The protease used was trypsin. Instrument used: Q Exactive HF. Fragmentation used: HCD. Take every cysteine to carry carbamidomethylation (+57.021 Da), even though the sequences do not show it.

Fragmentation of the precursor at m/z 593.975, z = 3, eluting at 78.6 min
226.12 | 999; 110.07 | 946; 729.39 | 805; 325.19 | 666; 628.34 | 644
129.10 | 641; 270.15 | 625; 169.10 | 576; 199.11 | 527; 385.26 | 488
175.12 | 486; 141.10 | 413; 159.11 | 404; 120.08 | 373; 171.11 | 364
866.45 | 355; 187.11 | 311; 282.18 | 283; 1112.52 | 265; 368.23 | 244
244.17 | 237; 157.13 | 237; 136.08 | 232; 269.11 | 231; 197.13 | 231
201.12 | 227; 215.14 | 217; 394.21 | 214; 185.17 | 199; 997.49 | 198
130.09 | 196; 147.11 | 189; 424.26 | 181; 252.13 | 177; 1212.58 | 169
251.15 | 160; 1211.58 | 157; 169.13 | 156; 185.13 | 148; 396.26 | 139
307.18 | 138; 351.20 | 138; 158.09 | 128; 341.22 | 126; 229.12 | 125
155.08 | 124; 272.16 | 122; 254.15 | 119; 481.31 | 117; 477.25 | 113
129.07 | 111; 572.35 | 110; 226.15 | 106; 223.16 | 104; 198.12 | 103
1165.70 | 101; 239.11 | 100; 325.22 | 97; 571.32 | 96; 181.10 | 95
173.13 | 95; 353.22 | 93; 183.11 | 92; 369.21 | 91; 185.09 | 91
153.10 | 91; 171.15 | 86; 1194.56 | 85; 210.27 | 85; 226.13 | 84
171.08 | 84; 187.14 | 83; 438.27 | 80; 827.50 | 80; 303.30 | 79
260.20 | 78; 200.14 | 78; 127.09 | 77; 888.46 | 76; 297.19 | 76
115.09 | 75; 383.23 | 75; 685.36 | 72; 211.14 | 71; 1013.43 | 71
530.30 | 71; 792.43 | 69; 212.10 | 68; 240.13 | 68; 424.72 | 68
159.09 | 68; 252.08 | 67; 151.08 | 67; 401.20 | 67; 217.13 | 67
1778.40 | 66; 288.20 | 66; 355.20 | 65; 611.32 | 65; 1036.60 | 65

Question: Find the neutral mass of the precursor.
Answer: The neutral mass is 1778.903 Da, from (m/z − 1.00728) × 3.

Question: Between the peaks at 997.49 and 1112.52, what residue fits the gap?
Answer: Measured gap 115.03 versus residue mass 115.03: a match to aspartate (D).

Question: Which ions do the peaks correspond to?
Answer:
  110.07 imm. H
  158.09 y1-17
  171.11 a2
  175.12 y1
  181.10 b2-18
  199.11 b2
  252.13 b3-18
  254.15 int(ALS-18)
  270.15 b3
  272.16 int(ALS)
  282.18 int(PAL)
  288.20 y2
  368.23 y3-17
  369.21 int(PALS)
  383.23 b4
  385.26 y3
  401.20 int(SVVD)
  424.72 y8-18^2
  571.32 y5
  611.32 y6-17
  628.34 y6
  729.39 y7
  866.45 y8
  997.49 y9
  1112.52 y10
  1194.56 y11-17
  1211.58 y11
  1212.58 y11 isotope

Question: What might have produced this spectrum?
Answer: TPALSVVDMHTGGEPLR - near certain, 99%